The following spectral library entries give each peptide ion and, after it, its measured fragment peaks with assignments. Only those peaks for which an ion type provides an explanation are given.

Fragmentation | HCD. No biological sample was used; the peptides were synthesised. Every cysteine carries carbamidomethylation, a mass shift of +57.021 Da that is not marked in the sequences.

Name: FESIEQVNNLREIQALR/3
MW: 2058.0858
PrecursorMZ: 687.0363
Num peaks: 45
120.08 59 immonium F
173.13 12 int SI-CO
175.12 13 y1
199.07 2 int ES-H2O
201.12 4 int SI
215.14 2 int IE-CO
217.08 2 int ES
240.10 3 int EQ-H2O
243.13 1 int IE
249.12 49 a2
258.11 4 int EQ
277.12 28 b2
288.20 1 y2
312.15 2 int ESI-H2O
330.17 2 int ESI
342.21 1 y3-NH3
346.14 13 b3-H2O
359.24 2 y3
364.15 10 b3
458.23 1 int SIEQ
459.22 2 b4-H2O
487.30 3 y4
499.81 2 y8++
548.32 2 y9-NH3++
556.83 3 y9++
600.39 4 y5
605.34 3 y10-NH3++
613.85 12 y10++
663.39 14 y11++
718.42 2 y12-H2O++
718.90 6 y12-NH3++
727.42 29 y12++
782.93 5 y13-H2O++
783.43 9 y13-H2O++ M+1
791.94 55 y13++
848.48 19 y14++
868.50 3 y7-NH3
882.99 4 y15-H2O++
883.49 9 y15-NH3++
891.99 100 y15++
947.51 7 y16-H2O++
956.52 15 y16++
1095.62 2 y9-NH3
1209.67 5 y10-NH3
1308.73 2 y11-NH3
ID confidence: very high, 99%